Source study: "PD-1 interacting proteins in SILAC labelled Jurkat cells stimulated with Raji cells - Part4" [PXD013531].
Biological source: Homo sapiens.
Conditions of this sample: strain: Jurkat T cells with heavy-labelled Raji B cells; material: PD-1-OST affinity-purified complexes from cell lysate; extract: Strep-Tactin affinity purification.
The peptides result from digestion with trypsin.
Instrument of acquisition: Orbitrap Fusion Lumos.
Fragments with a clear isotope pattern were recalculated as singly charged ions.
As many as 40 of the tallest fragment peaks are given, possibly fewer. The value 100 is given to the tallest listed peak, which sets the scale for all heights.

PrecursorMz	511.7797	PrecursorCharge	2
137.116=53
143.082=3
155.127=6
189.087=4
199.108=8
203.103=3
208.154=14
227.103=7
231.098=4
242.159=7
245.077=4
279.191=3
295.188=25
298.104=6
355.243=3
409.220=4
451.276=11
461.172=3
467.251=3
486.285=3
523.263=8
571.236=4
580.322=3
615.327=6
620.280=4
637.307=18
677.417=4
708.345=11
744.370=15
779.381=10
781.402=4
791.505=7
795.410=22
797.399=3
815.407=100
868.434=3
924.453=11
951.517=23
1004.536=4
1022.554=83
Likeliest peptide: AK[Label:13C(6)15N(2)]AEEMLSK[Label:13C(6)15N(2)]
Reliability: firm
Alternatives: none
Share of listed intensity explained: 64%
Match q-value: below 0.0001
Residues the ladder does not order: none
Peak identities: 155.127 is y1, 242.159 is y2, 355.243 is y3, 486.285 is y4, 615.327 is y5, 744.370 is y6, 815.407 is y7, 951.517 is y8, 208.154 is b2, 279.191 is b3, 781.402 is b7, 868.434 is b8, 137.116 is y1-H2O, 797.399 is y7-H2O, 1022.554 is precursor, 461.172 is int(AEEM)